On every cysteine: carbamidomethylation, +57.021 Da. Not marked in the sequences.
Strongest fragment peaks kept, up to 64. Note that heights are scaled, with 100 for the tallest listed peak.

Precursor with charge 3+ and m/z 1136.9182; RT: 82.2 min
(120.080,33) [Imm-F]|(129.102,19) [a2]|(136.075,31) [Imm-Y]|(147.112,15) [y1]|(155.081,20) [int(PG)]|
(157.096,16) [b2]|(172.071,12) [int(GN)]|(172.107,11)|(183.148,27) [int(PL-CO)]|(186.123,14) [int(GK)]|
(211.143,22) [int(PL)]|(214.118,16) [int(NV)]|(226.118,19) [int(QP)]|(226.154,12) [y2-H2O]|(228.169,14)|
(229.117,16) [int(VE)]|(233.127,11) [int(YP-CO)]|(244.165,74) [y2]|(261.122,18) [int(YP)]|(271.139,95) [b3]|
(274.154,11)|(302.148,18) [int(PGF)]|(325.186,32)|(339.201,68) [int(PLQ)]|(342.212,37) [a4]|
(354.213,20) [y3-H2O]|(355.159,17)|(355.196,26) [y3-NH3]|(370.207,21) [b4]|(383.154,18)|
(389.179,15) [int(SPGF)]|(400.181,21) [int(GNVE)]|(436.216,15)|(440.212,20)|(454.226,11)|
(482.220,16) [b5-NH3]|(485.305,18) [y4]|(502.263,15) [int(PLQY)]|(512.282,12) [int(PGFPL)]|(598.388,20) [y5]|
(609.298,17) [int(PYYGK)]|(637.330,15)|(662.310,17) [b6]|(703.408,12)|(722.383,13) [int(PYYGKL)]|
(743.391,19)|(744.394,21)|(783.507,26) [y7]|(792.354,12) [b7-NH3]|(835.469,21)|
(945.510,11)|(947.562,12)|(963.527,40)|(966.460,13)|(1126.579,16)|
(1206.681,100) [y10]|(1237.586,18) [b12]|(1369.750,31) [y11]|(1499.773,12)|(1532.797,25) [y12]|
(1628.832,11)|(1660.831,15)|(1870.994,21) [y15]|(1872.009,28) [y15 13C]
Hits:
1) VGNVEYFGLGNSPGFPLQYYPYYGKLLQPK	0.90
Elemental formula: C165H234N36O43 | Monoisotopic mass: 3407.7231 Da | Mass error: +2.8 ppm | Share of listed intensity explained: 75% | Cleavages seen: 14 of 29 | From protein: Sodium/potassium-transporting ATPase subunit beta-1 (ATP1B1, P05026) | Protein positions: 224-253 | Organism: Homo sapiens

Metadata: Sample from Homo sapiens. The sample: clinical group: histologically normal; time: adult; material: rectum; extract: basic reversed-phase peptide fractionation; method: basic reversed-phase fractionation, LTQ Orbitrap Elite; fraction: 11. The proteins underwent trypsin digestion. The experiment used HCD for fragmentation.